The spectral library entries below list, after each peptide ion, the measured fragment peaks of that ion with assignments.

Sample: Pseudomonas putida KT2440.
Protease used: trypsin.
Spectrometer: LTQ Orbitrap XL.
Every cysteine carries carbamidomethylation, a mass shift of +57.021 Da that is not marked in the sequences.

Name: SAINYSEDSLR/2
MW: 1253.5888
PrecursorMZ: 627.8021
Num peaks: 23
120.081 7
129.103 3
131.082 28 a2
159.076 31 b2
169.097 13
169.133 3
175.119 12 y1
197.128 3
228.134 36 int(IN)
268.167 3
272.160 14 b3
375.234 13 y3
490.260 7 y4
579.311 63
619.300 19 y5
706.334 78 y6
869.399 64 y7
876.446 18
966.417 9 y8-NH3
983.441 100 y8
989.539 7
1060.559 18
1096.524 3 y9
Probability: 0.99

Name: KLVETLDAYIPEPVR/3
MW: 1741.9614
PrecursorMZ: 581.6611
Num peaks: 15
136.075 32 Y immonium
175.118 5 y1
199.107 6 int(PE-CO)
227.102 6 int(PE)
299.170 19 y5++
354.214 5 y3-NH3
371.239 28 y3
500.279 3 y4
597.334 100 y5
710.421 3 y6
799.458 5 b7
870.490 19 b8
1005.549 2
1015.553 3
1033.554 24 b9
Probability: 0.99

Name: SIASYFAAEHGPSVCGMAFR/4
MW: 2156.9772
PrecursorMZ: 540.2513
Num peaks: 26
173.128 100 a2
175.119 11 y1
200.139 3
201.123 38 b2
210.025 28
223.107 6
241.997 5
272.158 2 b3
304.127 5
316.150 5
322.187 5 y2
341.183 2 b4-H2O
393.223 35 y3
413.199 2
524.263 6 y4
550.001 20
581.284 57 y5
609.776 3 y11++
741.315 33 y6
745.336 11 y14++
818.867 6 y15++
819.382 6
824.495 36
854.440 6
1024.472 5 y9
1081.489 14 y10
Probability: 0.99